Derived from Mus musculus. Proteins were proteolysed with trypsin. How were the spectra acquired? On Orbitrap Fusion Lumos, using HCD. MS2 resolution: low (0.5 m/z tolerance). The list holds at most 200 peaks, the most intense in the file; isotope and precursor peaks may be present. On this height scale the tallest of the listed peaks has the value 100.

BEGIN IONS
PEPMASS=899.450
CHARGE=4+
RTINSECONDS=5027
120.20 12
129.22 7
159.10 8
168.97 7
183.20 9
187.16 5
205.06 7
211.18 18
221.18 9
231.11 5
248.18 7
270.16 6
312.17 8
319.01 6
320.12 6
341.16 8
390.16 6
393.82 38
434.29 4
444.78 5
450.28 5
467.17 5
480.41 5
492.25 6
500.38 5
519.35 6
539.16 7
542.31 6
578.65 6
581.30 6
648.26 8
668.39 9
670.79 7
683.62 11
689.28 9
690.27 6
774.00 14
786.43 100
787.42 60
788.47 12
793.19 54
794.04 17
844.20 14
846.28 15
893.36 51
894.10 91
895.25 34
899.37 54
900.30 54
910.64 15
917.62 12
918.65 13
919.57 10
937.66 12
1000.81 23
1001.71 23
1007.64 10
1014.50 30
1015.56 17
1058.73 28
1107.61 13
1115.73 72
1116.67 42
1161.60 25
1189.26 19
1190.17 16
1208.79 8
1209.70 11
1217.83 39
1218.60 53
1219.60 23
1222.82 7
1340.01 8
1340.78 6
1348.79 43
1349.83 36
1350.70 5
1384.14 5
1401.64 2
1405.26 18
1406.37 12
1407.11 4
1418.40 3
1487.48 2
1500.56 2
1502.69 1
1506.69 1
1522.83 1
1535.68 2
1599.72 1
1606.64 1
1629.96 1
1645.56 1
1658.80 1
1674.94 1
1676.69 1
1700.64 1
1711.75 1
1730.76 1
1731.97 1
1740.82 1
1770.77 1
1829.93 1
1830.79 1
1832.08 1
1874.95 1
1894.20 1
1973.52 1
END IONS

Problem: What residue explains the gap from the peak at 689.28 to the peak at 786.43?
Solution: The gap is 97.15, which matches proline (P), residue mass 97.05.

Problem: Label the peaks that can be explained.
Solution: 120.20 is F immonium | 159.10 is W immonium | 231.11 is y2-NH3 | 248.18 is y2 | 390.16 is y4 | 393.82 is y8^2+ | 450.28 is y9^2+ | 480.41 is b8^2+ | 519.35 is y5 | 542.31 is b5-NH3 | 581.30 is y11^2+ | 683.62 is y13^2+ | 689.28 is y7 | 786.43 is y8 | 787.42 is y8 isotope | 793.19 is b20^3+ | 844.20 is b14^2+ | 846.28 is b7 | 893.36 is b15^2+ | 1000.81 is b17^2+ | 1014.50 is y10 | 1015.56 is y10 isotope | 1058.73 is b18^2+ | 1115.73 is b19^2+ | 1161.60 is y11 | 1189.26 is b20^2+ | 1208.79 is b21-H2O^2+ | 1217.83 is b21^2+ | 1218.60 is y12 | 1219.60 is y12 isotope | 1348.79 is b23^2+ | 1405.26 is b24^2+

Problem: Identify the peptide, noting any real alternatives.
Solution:
#1 AAMRETWLSENQRLVSQDNFGFDLPAVEAATK (99%)